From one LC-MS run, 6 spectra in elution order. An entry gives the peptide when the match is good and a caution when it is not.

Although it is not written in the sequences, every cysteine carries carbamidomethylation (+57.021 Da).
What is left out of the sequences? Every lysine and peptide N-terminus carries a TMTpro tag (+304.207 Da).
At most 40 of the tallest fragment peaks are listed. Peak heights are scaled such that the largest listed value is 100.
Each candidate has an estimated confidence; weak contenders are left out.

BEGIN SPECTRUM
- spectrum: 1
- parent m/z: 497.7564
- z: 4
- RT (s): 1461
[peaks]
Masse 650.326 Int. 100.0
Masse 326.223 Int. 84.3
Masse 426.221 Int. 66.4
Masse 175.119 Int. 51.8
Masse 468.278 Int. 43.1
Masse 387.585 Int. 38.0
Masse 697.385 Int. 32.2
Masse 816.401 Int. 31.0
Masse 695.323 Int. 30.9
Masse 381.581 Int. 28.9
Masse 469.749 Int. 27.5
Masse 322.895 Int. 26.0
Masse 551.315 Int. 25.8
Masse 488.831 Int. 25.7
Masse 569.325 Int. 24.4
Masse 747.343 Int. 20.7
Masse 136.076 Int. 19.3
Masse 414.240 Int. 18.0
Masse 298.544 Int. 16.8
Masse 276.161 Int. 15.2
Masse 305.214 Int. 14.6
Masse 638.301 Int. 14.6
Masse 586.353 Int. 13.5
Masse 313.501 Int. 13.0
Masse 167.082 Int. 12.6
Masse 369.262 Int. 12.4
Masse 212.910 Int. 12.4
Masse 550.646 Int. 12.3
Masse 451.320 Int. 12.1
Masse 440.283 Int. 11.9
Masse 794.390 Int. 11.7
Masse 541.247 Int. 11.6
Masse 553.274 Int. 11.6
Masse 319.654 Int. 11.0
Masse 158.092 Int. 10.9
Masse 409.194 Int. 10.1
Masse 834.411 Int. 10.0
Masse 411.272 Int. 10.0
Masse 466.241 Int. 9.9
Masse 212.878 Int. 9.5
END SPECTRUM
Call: KRT[+79.9663]PS[+79.9663]PSYQR
Probability correct: 0.99
Other contenders: nothing close
Marked peaks:
| m/z | ion |
|---|---|
| 136.076 | immonium Y |
| 158.092 | y_1-17 |
| 175.119 | y_1 |
| 298.544 | b_2^3+ |
| 305.214 | intact tag |
| 369.262 | b_1^2+ |
| 466.241 | y_3 |
| 488.831 | b_3-98^2+ |
| 553.274 | y_4 |
| 650.326 | y_5 |
| 816.401 | y_7-98 |
| 834.411 | b_8-18^2+ |

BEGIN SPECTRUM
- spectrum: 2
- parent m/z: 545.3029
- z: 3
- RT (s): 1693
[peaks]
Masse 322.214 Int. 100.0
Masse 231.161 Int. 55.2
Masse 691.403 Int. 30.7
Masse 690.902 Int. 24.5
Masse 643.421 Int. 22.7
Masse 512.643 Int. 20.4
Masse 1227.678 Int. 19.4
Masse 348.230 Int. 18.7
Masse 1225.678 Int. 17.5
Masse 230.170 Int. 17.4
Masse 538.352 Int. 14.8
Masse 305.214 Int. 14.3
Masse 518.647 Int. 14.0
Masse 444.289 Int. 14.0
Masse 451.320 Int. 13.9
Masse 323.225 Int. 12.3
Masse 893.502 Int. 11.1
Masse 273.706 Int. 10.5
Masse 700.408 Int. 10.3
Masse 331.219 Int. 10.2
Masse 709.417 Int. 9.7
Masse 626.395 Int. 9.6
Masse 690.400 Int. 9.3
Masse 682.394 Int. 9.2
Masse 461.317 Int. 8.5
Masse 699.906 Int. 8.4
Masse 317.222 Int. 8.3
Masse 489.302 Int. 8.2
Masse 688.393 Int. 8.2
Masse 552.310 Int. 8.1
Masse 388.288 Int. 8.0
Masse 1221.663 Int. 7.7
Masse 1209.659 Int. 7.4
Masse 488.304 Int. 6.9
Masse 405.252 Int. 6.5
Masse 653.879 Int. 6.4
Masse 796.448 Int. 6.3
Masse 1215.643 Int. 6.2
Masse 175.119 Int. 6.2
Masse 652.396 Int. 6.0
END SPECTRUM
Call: RLS[+79.9663]PSGNSK
Probability correct: 0.99
Other contenders: nothing close
Marked peaks:
| m/z | ion |
|---|---|
| 231.161 | b_1^2+ |
| 305.214 | intact tag |
| 322.214 | b_3-98^2+ |
| 451.320 | y_1 |
| 461.317 | b_1 |
| 512.643 | parent-98^3+ |
| 538.352 | y_2 |
| 643.421 | b_3-98 |
| 652.396 | y_3 |
| 691.403 | y_4-18 |
| 709.417 | y_4 |
| 796.448 | y_5 |
| 893.502 | y_6 |

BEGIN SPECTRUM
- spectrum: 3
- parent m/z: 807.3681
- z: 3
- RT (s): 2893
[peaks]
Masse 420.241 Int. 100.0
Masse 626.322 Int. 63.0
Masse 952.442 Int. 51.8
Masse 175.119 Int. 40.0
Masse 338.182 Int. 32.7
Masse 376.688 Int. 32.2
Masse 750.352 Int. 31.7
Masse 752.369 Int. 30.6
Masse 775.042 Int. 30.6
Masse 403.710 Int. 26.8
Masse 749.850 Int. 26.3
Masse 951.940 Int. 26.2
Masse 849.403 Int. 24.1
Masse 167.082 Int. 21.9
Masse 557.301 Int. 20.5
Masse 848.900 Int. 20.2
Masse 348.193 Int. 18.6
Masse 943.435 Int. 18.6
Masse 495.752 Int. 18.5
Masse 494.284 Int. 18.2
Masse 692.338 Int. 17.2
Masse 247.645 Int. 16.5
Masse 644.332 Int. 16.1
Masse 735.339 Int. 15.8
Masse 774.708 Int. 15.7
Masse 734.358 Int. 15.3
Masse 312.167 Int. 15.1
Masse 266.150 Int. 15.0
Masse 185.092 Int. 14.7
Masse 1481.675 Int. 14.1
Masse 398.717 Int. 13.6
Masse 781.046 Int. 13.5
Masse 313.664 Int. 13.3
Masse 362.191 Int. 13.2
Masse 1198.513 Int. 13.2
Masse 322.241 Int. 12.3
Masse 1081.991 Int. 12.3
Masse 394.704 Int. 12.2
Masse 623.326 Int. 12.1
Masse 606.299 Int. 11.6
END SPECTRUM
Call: DHS[+79.9663]PTPSVFNSDEERYR
Probability correct: 0.90
Other contenders: DHSPT[+79.9663]PSVFNSDEERYR (prob. 0.05)
The peaks do not settle the modification site.
Marked peaks (first sequence):
| m/z | ion |
|---|---|
| 167.082 | PS-18 internal |
| 175.119 | y_1 |
| 185.092 | PS internal |
| 247.645 | y_3^2+ |
| 312.167 | y_4^2+ |
| 313.664 | b_3-98^2+ |
| 338.182 | y_2 |
| 362.191 | b_4-98^2+ |
| 376.688 | y_5^2+ |
| 420.241 | b_1 |
| 494.284 | y_3 |
| 557.301 | b_2 |
| 606.299 | y_4-17 |
| 623.326 | y_4 |
| 626.322 | b_3-98 |
| 734.358 | y_5-18 |
| 735.339 | y_5-17 |
| 749.850 | y_12^2+ |
| 750.352 | y_12^2+ 13C |
| 752.369 | y_5 |
| 774.708 | parent-98^3+ |
| 775.042 | parent-98^3+ 13C |
| 848.900 | y_14^2+ |
| 849.403 | y_14^2+ 13C |
| 951.940 | y_16-98^2+ |
| 952.442 | y_16-98^2+ 13C |
| 1198.513 | y_9-17 |
| 1481.675 | y_12-17 |

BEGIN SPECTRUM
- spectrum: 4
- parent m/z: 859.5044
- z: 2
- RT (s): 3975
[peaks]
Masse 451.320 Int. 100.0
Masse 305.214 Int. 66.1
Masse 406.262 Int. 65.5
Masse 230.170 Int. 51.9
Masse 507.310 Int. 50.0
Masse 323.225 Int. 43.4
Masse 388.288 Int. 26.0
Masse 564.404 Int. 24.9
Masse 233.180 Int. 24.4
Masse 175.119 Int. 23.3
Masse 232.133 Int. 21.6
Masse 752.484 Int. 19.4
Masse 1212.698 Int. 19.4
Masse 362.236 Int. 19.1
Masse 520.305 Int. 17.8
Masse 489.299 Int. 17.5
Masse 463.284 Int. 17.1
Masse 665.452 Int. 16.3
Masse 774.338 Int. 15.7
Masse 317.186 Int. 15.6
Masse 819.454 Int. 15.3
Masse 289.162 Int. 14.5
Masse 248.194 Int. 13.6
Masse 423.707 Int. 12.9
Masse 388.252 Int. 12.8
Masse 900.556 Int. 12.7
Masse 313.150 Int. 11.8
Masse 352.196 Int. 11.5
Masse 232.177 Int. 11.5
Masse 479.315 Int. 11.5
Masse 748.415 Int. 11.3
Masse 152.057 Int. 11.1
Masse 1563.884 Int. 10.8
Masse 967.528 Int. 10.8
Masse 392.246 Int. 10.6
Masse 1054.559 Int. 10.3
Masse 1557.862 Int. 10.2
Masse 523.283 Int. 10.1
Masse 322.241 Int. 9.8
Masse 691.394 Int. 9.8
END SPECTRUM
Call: TTPSQFSTLK
Probability correct: 0.99
Other contenders: nothing close
Marked peaks:
| m/z | ion |
|---|---|
| 305.214 | intact tag |
| 313.150 | PSQ internal |
| 406.262 | b_1 |
| 451.320 | y_1 |
| 479.315 | a_2 |
| 489.299 | b_2-18 |
| 507.310 | b_2 |
| 564.404 | y_2 |
| 665.452 | y_3 |
| 691.394 | b_4 |
| 752.484 | y_4 |
| 819.454 | b_5 |

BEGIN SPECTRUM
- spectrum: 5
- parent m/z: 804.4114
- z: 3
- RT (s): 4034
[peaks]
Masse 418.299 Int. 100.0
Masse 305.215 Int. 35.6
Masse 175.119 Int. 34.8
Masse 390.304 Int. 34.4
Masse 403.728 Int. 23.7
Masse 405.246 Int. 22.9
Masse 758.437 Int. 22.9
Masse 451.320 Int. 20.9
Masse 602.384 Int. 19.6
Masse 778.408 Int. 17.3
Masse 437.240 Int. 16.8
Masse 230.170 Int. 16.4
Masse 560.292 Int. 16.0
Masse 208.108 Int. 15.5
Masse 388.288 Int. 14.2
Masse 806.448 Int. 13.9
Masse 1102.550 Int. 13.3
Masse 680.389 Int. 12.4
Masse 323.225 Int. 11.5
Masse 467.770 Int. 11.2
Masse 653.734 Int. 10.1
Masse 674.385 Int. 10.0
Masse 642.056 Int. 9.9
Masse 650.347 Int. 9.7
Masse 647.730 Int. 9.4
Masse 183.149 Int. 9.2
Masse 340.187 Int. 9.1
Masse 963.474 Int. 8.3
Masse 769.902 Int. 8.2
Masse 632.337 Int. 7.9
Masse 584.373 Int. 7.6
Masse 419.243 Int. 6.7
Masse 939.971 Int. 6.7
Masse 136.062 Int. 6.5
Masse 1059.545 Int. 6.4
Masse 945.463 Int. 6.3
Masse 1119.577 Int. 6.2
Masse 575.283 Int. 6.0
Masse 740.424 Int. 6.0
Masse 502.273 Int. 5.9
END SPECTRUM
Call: LPSSS[+79.9663]PPLEPTDTSVTSRR
Probability correct: 0.75
Other contenders: LPSS[+79.9663]SPPLEPTDTSVTSRR (prob. 0.15)
The peaks do not settle the modification site.
Marked peaks (first sequence):
| m/z | ion |
|---|---|
| 175.119 | y_1 |
| 305.215 | intact tag |
| 340.187 | PLE internal |
| 390.304 | a_1 |
| 403.728 | y_7^2+ |
| 418.299 | b_1 |
| 437.240 | PPLE internal |
| 502.273 | y_4-17 |
| 560.292 | y_10^2+ |
| 584.373 | b_3-18 |
| 602.384 | b_3 |
| 758.437 | b_5-98 |
| 769.902 | y_14-17^2+ |
| 778.408 | y_14^2+ |
| 806.448 | y_7 |
| 1102.550 | y_10-17 |
| 1119.577 | y_10 |

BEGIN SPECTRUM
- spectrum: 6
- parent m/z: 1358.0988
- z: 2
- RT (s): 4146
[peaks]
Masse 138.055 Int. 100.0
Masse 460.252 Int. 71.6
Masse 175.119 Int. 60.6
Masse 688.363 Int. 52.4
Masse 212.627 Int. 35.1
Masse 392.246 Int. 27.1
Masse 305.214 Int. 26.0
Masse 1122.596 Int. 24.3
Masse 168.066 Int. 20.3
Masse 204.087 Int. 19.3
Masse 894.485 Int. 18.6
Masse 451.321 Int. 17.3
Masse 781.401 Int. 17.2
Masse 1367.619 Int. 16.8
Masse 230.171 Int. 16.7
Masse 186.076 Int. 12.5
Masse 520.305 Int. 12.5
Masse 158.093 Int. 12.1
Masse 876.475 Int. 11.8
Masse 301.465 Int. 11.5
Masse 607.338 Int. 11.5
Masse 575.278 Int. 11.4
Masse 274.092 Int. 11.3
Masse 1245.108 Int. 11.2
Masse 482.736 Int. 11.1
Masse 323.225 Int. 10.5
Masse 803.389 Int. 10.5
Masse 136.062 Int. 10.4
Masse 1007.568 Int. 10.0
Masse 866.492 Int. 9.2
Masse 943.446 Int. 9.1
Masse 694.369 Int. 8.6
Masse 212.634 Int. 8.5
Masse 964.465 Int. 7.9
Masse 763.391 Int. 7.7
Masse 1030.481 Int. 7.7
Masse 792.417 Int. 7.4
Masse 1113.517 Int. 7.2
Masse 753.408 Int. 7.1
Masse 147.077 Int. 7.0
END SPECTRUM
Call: SQSSSLLDM[+15.9949]GNM[+15.9949]SAS[+79.9663]DLDVADR
Probability correct: 0.85
Other contenders: SQSSSLLDM[+15.9949]GNM[+15.9949]S[+79.9663]ASDLDVADR (prob. 0.15)
The peaks do not settle the modification site.
Marked peaks (first sequence):
| m/z | ion |
|---|---|
| 158.093 | y_1-17 |
| 175.119 | y_1 |
| 305.214 | intact tag |
| 392.246 | b_1 |
| 460.252 | y_4 |
| 520.305 | b_2 |
| 575.278 | y_5 |
| 607.338 | b_3 |
| 688.363 | y_6 |
| 694.369 | b_4 |
| 753.408 | a_5 |
| 763.391 | b_5-18 |
| 781.401 | b_5 |
| 803.389 | y_7 |
| 866.492 | a_6 |
| 876.475 | b_6-18 |
| 894.485 | b_6 |
| 943.446 | y_9-98 |
| 1007.568 | b_7 |
| 1030.481 | y_10-98 |
| 1122.596 | b_8 |

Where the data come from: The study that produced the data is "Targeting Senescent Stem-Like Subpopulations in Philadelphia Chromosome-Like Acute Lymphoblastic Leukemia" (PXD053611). The biological material was derived from Mus musculus. Conditions of this sample: run type: fraction series; material: leukemia cells from xenograft; health: CRLF2-rearranged Ph-like B-cell acute lymphoblastic leukemia; treatment: ruxolitinib in vivo; extract: TiO2 phosphopeptide enrichment; mixed channels: ruxolitinib 0, 3, 7, 28, 56 days in two xenograft models; fraction: 18. The proteins had been digested by trypsin. These are HCD spectra acquired on Q Exactive HF.